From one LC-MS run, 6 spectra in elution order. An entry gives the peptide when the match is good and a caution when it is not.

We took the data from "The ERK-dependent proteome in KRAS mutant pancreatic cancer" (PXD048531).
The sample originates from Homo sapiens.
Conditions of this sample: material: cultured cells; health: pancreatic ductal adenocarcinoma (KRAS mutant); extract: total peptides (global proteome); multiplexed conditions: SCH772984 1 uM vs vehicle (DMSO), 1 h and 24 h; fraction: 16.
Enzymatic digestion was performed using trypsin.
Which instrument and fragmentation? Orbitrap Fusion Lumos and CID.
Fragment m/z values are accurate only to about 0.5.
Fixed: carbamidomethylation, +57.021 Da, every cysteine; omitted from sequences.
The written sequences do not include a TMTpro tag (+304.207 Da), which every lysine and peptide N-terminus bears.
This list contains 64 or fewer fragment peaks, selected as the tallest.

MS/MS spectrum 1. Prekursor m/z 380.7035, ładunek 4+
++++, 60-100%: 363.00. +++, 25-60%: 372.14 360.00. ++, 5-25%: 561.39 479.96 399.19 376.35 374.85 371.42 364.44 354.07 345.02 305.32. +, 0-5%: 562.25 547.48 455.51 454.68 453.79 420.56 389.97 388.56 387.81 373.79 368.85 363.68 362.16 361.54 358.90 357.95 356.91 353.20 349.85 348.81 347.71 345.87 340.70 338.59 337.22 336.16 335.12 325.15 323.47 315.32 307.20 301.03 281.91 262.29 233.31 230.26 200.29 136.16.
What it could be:
1. SRPEPSYHSR	0.60
Fragment assignments:
- y(2), 262.29
- y(3), 399.19
- y(6)++, 373.79
- b(6)++, 479.96
- b(7)++, 561.39
- prec-H2O++++, 376.35

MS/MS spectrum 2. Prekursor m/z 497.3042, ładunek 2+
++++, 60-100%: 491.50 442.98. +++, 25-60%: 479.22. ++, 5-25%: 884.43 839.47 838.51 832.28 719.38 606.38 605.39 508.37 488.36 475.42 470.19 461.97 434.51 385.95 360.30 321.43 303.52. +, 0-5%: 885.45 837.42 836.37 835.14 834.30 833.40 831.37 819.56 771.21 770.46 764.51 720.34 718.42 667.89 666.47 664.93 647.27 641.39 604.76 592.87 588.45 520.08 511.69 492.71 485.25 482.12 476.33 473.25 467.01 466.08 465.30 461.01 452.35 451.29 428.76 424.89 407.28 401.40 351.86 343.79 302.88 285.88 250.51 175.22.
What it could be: unidentified

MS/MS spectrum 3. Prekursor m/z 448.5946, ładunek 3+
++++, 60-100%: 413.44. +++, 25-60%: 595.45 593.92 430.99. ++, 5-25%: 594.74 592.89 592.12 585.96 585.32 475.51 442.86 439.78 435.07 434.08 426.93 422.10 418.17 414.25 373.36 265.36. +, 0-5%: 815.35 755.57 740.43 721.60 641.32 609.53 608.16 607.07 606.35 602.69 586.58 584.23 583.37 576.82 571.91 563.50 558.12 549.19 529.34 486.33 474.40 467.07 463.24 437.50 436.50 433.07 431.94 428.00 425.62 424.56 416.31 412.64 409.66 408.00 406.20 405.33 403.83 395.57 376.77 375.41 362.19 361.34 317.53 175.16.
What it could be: unknown

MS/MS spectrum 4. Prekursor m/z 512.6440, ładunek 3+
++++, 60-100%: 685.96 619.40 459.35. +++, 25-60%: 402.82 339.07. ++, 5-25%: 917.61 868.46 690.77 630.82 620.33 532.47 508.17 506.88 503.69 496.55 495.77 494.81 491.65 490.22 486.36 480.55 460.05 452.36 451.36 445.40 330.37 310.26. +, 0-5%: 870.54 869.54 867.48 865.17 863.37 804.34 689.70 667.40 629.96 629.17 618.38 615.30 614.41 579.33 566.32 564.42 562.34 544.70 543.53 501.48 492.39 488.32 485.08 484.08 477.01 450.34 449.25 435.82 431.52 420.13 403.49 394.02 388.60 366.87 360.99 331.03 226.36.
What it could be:
1. QFSHIPAK	0.55
Fragment assignments:
- y(1), 451.36
- y(3), 619.40
- y(3)++, 310.26
- y(4)++, 366.87
- b(3), 667.40
- b(4), 804.34
- b(4)++, 402.82
- b(5), 917.61
- b(5)++, 459.35
- b(6)++, 508.17
- b(2)-H2O, 562.34
- prec-H2O+++, 506.88
- y(1) 13C, 452.36
- y(3) 13C, 620.33

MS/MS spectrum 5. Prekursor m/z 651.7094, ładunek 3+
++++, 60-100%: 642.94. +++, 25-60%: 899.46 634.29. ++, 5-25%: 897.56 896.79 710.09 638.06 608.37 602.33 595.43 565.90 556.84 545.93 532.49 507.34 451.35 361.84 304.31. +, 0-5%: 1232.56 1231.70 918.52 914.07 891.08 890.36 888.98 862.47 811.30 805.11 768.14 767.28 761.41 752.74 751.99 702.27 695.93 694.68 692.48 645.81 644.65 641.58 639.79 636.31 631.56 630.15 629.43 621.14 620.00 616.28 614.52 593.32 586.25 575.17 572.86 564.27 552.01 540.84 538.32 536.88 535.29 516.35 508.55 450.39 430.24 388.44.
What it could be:
1. DDILEILDDRK	0.70
Fragment assignments:
- y(1), 451.35
- y(6)++, 532.49
- y(9)++, 710.09
- b(2), 535.29
- b(4), 761.41
- b(5), 890.36
- b(8), 1231.70
- b(10)++, 751.99
- a(2), 507.34
- b(8) 13C, 1232.56

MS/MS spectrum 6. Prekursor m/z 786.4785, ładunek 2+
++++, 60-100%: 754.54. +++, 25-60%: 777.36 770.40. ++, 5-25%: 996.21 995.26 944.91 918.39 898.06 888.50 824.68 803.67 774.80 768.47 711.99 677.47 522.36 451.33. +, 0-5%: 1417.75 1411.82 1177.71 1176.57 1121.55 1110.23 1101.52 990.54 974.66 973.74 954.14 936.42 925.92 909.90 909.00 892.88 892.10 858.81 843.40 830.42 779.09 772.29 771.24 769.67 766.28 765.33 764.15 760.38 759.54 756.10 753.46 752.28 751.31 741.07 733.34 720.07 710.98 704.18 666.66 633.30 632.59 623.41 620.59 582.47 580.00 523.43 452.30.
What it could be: not identified